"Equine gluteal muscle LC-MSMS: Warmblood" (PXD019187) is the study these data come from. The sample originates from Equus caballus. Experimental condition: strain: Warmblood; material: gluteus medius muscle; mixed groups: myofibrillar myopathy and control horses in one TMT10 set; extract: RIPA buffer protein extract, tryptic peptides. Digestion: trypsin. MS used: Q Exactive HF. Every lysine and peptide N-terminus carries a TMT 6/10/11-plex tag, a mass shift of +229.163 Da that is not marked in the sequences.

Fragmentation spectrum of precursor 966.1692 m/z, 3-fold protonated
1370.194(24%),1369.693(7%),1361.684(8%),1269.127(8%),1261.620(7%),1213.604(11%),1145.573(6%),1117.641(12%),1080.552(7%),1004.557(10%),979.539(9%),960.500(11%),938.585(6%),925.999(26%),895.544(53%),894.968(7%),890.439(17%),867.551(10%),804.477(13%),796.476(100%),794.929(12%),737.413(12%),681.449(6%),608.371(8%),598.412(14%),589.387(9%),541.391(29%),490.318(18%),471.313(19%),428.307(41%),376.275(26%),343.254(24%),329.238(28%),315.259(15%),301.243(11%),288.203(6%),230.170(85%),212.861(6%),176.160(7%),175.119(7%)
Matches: {"LQHELEEAEERADIAESQVNK": 0.50, "IQHELEEAEERADIAESQVNK": 0.50}
Fragment annotation, assuming the first:
1370.194(24%) = ?,1369.693(7%) = ?,1361.684(8%) = ?,1269.127(8%) = y20-NH3^2,1261.620(7%) = ?,1213.604(11%) = y19^2,1145.573(6%) = ?,1117.641(12%) = y8,1080.552(7%) = y17^2,1004.557(10%) = y7,979.539(9%) = b6,960.500(11%) = prec-NH3^3,938.585(6%) = ?,925.999(26%) = ?,895.544(53%) = ?,894.968(7%) = y14^2,890.439(17%) = b13^2,867.551(10%) = ?,804.477(13%) = y5,796.476(100%) = ?,794.929(12%) = y12^2,737.413(12%) = b4,681.449(6%) = ?,608.371(8%) = b3,598.412(14%) = ?,589.387(9%) = y3,541.391(29%) = ?,490.318(18%) = y2,471.313(19%) = b2,428.307(41%) = ?,376.275(26%) = y1,343.254(24%) = b1,329.238(28%) = ?,315.259(15%) = a1,301.243(11%) = ?,288.203(6%) = ?,230.170(85%) = intact tag,212.861(6%) = ?,176.160(7%) = ?,175.119(7%) = ?